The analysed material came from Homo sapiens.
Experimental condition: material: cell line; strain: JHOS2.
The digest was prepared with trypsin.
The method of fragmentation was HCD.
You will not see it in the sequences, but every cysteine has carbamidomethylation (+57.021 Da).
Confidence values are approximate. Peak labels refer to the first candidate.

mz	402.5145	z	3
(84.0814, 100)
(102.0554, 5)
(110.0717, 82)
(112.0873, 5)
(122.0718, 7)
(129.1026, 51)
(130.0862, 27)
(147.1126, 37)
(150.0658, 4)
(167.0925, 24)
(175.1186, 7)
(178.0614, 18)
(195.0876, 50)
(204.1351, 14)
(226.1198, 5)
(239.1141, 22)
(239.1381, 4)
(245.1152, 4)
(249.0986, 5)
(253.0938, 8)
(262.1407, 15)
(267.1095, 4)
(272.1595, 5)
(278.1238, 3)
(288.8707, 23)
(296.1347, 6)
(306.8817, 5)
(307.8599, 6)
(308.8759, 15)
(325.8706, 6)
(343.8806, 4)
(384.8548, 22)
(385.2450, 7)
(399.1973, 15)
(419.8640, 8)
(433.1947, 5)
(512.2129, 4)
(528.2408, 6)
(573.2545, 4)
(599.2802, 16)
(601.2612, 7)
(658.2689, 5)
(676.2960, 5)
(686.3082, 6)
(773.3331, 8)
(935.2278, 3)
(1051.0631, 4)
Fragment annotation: {"147.1126": "y1 +K", "262.1407": "y2 +D", "399.1973": "y3 +H", "528.2408": "y4 +E", "599.2802": "y5 +A", "686.3082": "y6 +S", "773.3331": "y7 +S", "195.0876": "b2 +GH", "296.1347": "b3 +T", "433.1947": "b4 +H", "129.1026": "y1-H2O", "130.0862": "y1-NH3", "245.1152": "y2-NH3", "278.1238": "b3-H2O", "167.0925": "a2", "239.1141": "HT internal", "249.0986": "EH-H2O internal", "253.0938": "HD internal", "267.1095": "EH internal", "84.0814": "imm(K-NH3)", "102.0554": "imm(E)", "110.0717": "imm(H)"}
Best match: GHTHSSAEHDK (0.99)
Elemental formula: C48H72N18O19
Calculated monoisotopic mass: 1204.5221 Da
Matched intensity: 72%
Backbone bonds with an ion: 9 of 10
Protein match: Sex comb on midleg-like protein 2 (SCML2, Q9UQR0)
Species: Homo sapiens
Neutral mass: 1204.522 Da
Order taken from the database: G1-H2